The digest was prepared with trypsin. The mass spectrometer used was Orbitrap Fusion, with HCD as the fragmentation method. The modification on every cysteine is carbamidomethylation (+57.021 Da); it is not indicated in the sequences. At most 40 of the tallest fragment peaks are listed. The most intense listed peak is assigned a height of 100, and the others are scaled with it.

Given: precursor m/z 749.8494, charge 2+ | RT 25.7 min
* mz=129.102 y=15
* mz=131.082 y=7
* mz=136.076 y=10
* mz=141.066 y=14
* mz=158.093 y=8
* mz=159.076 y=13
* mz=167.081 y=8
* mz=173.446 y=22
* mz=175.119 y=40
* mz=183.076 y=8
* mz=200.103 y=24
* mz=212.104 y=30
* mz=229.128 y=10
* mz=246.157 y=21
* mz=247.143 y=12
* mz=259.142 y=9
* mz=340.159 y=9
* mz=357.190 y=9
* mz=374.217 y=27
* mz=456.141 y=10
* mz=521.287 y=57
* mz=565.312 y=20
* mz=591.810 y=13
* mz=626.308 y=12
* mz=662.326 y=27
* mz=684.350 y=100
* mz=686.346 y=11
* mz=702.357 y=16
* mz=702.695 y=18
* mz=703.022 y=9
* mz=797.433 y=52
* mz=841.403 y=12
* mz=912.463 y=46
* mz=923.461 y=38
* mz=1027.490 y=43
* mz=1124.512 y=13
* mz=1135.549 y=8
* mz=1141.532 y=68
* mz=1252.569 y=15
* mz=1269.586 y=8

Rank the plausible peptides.
#1 GTAQNDDIYFQAR: 99%

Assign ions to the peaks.
684.350 y(5), 1141.532 y(9), 521.287 y(4), 797.433 y(6), 912.463 y(7), 1027.490 y(8), 175.119 y(1), 212.104 b(3)-H2O, 374.217 y(3), 200.103 AQ internal, 246.157 y(2), 1252.569 y(10)-NH3, 141.066 b(2)-H2O, 1124.512 y(9)-NH3, 159.076 b(2), 229.128 y(2)-NH3, 136.076 imm Y, 340.159 b(4)-H2O, 357.190 y(3)-NH3, 1269.586 y(10), 158.093 y(1)-NH3, 131.082 a(2)

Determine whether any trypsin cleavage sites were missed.
Count: 0.

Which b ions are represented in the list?
b2.